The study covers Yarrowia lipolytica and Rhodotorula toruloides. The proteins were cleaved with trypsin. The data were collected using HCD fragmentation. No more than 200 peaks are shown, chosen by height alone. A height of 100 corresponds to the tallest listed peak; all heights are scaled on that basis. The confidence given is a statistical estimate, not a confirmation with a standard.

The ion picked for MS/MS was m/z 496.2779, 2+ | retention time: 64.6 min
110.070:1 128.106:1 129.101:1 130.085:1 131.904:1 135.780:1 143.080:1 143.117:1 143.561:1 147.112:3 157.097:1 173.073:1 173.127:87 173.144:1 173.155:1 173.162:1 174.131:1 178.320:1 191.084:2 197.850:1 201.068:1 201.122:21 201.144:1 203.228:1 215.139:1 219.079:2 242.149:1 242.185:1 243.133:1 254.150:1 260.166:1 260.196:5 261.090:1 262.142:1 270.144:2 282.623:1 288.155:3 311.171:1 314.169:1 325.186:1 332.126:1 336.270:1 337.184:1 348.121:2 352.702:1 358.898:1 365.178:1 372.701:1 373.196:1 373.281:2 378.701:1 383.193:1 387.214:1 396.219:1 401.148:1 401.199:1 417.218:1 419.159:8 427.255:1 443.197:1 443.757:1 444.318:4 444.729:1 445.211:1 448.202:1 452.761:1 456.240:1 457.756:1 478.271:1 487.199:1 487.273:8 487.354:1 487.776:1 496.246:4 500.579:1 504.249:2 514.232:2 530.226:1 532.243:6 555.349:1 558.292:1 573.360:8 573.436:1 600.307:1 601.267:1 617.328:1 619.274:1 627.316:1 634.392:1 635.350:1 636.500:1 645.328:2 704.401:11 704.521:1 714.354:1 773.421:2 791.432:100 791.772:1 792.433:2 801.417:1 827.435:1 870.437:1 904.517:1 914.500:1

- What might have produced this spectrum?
  SLSMEAILK (confidence 99%)

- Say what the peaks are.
  y7 = 791.43 | a2 = 173.13 | b2 = 201.12 | y6 = 704.40 | y5 = 573.36 | precursor-18^2 = 487.27 | internal-SMEA = 419.16 | y2 = 260.20 | y4 = 444.32 | y1 = 147.11 | b3 = 288.16 | y7-18 = 773.42 | y7 iso1 = 792.43 | y3 = 373.28 | internal-SM = 219.08 | internal-SM-28 = 191.08 | internal-SME = 348.12 | b3-18 = 270.14 | y7^2 = 396.22 | y8-18^2 = 443.76 | y1-18 = 129.10 | y1-17 = 130.09 | y8 = 904.52 | internal-MEA = 332.13 | b6-18 = 601.27 | y8^2 = 452.76 | b7-18 = 714.35 | y7-18^2 = 387.21 | y5-18 = 555.35 | internal-MEAI = 445.21 | y2-18 = 242.19 | internal-EAI = 314.17 | y6^2 = 352.70 | precursor-18^2 iso1 = 487.78 | internal-SM-18 = 201.07 | b8-18 = 827.44 | b6 = 619.27 | b5-18 = 530.23 | internal-EAIL = 427.26 | internal-ME = 261.09